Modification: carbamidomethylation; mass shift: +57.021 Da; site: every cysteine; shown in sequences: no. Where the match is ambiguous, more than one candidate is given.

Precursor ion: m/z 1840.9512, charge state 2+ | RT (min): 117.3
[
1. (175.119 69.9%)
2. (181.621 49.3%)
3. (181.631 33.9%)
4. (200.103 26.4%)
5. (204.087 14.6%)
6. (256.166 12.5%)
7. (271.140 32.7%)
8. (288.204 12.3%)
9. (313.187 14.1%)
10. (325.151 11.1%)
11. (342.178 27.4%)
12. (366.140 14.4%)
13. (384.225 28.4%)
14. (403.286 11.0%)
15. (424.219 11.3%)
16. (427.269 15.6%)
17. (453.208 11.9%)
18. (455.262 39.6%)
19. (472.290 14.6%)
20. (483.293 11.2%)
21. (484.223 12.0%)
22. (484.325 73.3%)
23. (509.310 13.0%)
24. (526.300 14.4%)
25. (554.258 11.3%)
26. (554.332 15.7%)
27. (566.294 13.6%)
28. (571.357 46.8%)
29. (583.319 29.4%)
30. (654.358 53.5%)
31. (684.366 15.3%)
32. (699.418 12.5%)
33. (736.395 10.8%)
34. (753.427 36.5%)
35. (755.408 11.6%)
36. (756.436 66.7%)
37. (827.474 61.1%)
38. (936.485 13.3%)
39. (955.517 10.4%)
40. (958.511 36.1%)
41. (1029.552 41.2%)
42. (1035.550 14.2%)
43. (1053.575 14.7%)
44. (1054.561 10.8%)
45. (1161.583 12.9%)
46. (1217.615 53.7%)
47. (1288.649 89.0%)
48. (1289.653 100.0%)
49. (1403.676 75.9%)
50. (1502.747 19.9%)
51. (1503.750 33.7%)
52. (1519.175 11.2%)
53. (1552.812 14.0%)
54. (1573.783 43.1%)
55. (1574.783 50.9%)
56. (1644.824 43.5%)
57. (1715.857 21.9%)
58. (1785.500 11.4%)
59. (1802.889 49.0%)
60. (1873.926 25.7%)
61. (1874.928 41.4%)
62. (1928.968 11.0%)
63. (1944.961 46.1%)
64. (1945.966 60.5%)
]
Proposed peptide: AQAALQAVNSVQSGNLALAASAAAVDAGMAMAGQSPVLR
Est. probability: 99%
Modified residues: none
Monoisotopic mass: 3679.8774 Da
Error: +2.8 ppm
Explained intensity: 83%
Bonds covered: 28 of 38
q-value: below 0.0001
Measured neutral mass: 3679.888 Da
Order not shown by the fragments: A1-Q2, N9-V11, Q12-L16, A17-L18, G28-M29, P36-V37
Assignments:
175.119	y_1
200.103	b_2
256.166	int. AAL
271.140	b_3
288.204	y_2
313.187	int. ALQ
325.151	b_4-NH3
342.178	b_4
384.225	int. QAAL
427.269	a_5
455.262	b_5
484.325	y_4
554.332	y_5-NH3
566.294	b_6-NH3
571.357	y_5
583.319	b_6
654.358	b_7
699.418	y_6
736.395	b_8-NH3
753.427	b_8
756.436	y_7
827.474	y_8
936.485	b_10-H2O
958.511	y_9
1029.552	y_10
1035.550	b_11-H2O
1053.575	b_11
1217.615	y_12
1288.649	y_13
1289.653	y_13 M+1
1403.676	y_14
1502.747	y_15
1503.750	y_15 M+1
1552.812	b_16
1573.783	y_16
1574.783	y_16 M+1
1644.824	y_17
1715.857	y_18
1802.889	y_19
1873.926	y_20
1874.928	y_20 M+1
1944.961	y_21
1945.966	y_21 M+1

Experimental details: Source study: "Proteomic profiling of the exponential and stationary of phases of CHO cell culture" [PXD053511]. Taxonomy: Cricetulus griseus. Sample conditions: strain: CHO-K1GS (non-antibody producing); material: cell pellet; medium: CD FortiCHO with 4 mM L-glutamine; treatment: cycloheximide before harvest; dose: 100 µg/ml for 5 min; time: 96 h (exponential phase). The digestion used trypsin. Acquisition details: instrument Orbitrap Eclipse, fragmentation HCD.